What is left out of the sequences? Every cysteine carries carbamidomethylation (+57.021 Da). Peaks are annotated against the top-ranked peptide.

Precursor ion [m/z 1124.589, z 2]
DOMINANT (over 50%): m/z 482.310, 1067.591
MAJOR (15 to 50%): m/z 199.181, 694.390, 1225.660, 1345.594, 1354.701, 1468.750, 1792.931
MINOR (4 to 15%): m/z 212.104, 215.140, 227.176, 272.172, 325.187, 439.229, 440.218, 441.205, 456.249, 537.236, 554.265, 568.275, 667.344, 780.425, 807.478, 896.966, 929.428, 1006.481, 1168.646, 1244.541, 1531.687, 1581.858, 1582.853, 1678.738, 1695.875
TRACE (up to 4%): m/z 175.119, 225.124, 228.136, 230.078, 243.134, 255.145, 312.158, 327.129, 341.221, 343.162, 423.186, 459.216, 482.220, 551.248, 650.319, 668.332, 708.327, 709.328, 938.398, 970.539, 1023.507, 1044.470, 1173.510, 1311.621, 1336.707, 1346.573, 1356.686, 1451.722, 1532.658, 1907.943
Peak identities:
y4 482.31
y9 1067.59
y6 694.39
y13 1468.75
y11 1225.66
a2 199.18
y16 1792.93
y12 1354.70
PN internal 212.10
y2 272.17
y7 807.48
b2 227.18
PNL internal 325.19
b4 456.25
y16++ 896.97
PNLN internal 439.23
y15 1695.88
y10 1168.65
b7 780.43
b9-NH3 1006.48
b6 667.34
INDP internal 440.22
PNLNE internal 568.28
y12-H2O 1336.71
b3 341.22
b6-NH3 650.32
ND internal 230.08
y2-NH3 255.15
y13-NH3 1451.72
y1 175.12
b9 1023.51
NDP internal 327.13
y17 1907.94
IND internal 343.16
IN internal 228.14
y8 970.54
Rank 1: LINDPNLNEGTPYLPDPLPR
Confidence: 99%
PTMs: none
Chemical formula: C101H158N26O32
Monoisotopic mass: 2247.1535 Da
Share of listed intensity explained: 76%
Bond coverage: 16 of 19
Neutral mass: 2247.163 Da

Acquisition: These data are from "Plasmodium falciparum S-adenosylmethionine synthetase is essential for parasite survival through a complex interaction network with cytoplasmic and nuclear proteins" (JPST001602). The sample: organism: Plasmodium falciparum; strain: NF54; extract: streptavidin pull-down of biotinylated proteins; method: nanoLC-MS/MS Orbitrap Exploris 480 DDA positive mode. Digest: trypsin. Tandem mass spectra were obtained by HCD.